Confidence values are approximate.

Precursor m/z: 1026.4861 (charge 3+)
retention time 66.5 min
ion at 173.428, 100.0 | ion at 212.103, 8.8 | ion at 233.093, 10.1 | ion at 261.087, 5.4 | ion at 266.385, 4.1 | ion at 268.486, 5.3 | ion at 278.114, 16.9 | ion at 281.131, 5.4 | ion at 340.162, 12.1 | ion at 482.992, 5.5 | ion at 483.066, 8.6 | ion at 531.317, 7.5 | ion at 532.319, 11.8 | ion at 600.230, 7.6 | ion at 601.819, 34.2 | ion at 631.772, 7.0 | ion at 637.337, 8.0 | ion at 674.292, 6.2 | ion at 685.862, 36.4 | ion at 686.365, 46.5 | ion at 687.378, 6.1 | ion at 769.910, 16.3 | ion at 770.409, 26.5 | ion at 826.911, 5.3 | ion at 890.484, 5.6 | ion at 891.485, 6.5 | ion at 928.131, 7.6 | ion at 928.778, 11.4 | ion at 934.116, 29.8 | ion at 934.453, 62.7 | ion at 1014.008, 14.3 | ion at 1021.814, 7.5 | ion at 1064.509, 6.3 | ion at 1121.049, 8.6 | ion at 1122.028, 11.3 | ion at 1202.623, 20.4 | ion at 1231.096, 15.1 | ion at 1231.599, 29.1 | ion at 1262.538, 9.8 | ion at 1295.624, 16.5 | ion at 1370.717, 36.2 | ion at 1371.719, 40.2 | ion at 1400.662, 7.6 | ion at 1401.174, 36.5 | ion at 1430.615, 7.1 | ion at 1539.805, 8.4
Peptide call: YNPNQGYNTGSTQNPAPAPSQSFRPAANK, 0.90
Modified residues: none | Mass error: -0.7 ppm | Matched intensity: 58% | Backbone bonds with an ion: 9 of 28 | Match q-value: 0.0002 | Protein: Cell division protein FtsZ (ftsZ, A0A3E2VF26) | Protein positions: 389-417 | Organism: Enterocloster citroniae | Order not fixed by the main ion series: Y1-N2, P3-Q5, N8-N14, P15-A16, P19-Q21, S22-K29
Fragment assignments: 261.087 -> b2-NH3 | 278.114 -> b2 | 340.162 -> internal PNQ | 601.819 -> y11^2 | 637.337 -> y12^2 | 674.292 -> b6 | 685.862 -> y13^2 | 686.365 -> y13^2 iso1 | 769.910 -> y15^2 | 770.409 -> y15^2 iso1 | 890.484 -> y8 | 934.116 -> y27^3 | 934.453 -> y27^3 iso1 | 1121.049 -> y22^2 | 1202.623 -> y11 | 1231.096 -> y24^2 | 1231.599 -> y24^2 iso1 | 1370.717 -> y13 | 1371.719 -> y13 iso1 | 1400.662 -> y27^2

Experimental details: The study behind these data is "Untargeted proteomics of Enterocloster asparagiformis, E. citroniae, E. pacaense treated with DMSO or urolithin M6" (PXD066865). Conditions of this sample: material: cell lysate; treatment: vehicle (DMSO); time: 4 h. Proteins were subjected to digestion with trypsin. Instrument | Orbitrap Fusion.